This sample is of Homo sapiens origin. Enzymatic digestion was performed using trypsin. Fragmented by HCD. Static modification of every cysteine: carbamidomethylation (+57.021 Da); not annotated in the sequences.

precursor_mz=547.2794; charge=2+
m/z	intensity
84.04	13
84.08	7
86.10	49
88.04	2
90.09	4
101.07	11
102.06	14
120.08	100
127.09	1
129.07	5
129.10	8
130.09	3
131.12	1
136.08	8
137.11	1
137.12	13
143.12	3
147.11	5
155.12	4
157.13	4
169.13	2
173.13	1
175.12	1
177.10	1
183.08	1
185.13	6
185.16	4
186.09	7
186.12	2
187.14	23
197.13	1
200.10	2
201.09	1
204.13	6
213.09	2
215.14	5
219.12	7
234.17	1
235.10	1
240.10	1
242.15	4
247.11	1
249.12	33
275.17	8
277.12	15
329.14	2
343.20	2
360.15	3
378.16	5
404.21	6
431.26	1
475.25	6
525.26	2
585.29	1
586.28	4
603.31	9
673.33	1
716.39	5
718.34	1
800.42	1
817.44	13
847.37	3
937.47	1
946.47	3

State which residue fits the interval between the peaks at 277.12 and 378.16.
Observed difference: 101.04. Matching residue: threonine (T). Residue mass: 101.05.

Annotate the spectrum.
y1 +K at 147.11 | y2 +G at 204.13 | y3 +A at 275.17 | y4 +Q(+0.98) at 404.21 | y5 +A at 475.25 | y6 +Q at 603.31 | y7 +L at 716.39 | y8 +T at 817.44 | y9 +E at 946.47 | b2 +FE at 277.12 | b3 +T at 378.16 | y1-H2O at 129.10 | y1-NH3 at 130.09 | y2-H2O at 186.12 | y6-NH3 at 586.28 | b3-H2O at 360.15 | a2 at 249.12 | internal AG at 129.07 | internal TL-CO at 187.14 | internal TL-H2O at 197.13 | internal QA at 200.10 | internal AQ(+0.98) at 201.09 | internal TL at 215.14 | internal LQ at 242.15 | internal QAQ(+0.98) at 329.14 | internal TLQ at 343.20 | immonium E-H2O at 84.04 | immonium K-NH3 at 84.08 | immonium L/I at 86.10 | immonium Q at 101.07 | immonium E at 102.06 | immonium F at 120.08

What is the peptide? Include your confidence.
FETLQAQ(+0.98)AGK (confident)

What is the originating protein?
Keratin, type II cytoskeletal 7 (KRT7, P08729), residues 287 to 296.

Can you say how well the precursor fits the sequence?
The calculated m/z comes out at 547.2798, for an error of -0.8 ppm.